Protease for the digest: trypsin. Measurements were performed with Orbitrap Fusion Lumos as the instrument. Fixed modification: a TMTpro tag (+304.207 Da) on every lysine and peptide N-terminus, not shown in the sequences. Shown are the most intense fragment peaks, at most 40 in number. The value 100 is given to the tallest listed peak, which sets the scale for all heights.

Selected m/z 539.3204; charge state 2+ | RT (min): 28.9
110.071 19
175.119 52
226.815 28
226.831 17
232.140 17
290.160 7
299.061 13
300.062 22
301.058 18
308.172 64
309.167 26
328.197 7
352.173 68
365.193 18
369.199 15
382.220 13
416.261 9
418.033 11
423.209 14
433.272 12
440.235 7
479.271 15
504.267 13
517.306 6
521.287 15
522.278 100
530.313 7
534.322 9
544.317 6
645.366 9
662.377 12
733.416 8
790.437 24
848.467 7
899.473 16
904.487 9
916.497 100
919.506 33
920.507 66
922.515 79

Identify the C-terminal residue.
Arginine, i.e. R.

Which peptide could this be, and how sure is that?
QTQAGLR (0.99)

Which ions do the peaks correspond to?
y1+ 175.119; b5+ 790.437; b1+ 433.272; b3+ 662.377; y4+ 416.261; y6+ 645.366; b2+ 534.322; b4+ 733.416; precursor-H2O++ 530.313; y3-NH3+ 328.197; y5+ 544.317

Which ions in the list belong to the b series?
b1, b2, b3, b4 and b5.

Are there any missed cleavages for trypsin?
No site was missed.